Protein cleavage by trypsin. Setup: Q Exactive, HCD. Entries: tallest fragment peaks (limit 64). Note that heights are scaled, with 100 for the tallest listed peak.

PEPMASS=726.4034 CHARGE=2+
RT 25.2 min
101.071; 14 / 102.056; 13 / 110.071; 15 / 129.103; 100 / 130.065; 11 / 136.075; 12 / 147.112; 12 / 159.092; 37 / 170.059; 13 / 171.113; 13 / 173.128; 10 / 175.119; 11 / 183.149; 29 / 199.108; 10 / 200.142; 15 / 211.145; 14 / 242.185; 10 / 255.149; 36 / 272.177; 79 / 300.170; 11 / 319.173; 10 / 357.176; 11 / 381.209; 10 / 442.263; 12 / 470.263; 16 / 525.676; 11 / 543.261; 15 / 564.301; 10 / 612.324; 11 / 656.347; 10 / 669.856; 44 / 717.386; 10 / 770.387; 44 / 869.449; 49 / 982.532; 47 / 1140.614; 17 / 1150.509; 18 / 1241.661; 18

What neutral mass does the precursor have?
1450.792 Da [(m/z − 1.00728) × 2].

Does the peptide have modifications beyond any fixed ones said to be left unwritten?
No modification to report.

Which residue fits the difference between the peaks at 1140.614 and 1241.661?
They sit 101.047 apart, and that matches threonine (T) (residue mass 101.048).

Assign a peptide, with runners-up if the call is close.
1) LPTSALVNLSHGSR (almost certain)

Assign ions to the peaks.
y1 +R at 175.119; y3 +GS at 319.173; y5 +SH at 543.261; y6 +L at 656.347; y7 +N at 770.387; y8 +V at 869.449; y9 +L at 982.532; y11 +SA at 1140.614; y12 +T at 1241.661; y13++ +P at 669.856; b2 +LP at 211.145; b5 +TSA at 470.263; y12-H2O++ at 612.324; b4-H2O at 381.209; a2 at 183.149; a5 at 442.263; prec-H2O++ at 717.386; int. PT-CO at 171.113; int. PT at 199.108; int. PTSA at 357.176; imm H at 110.071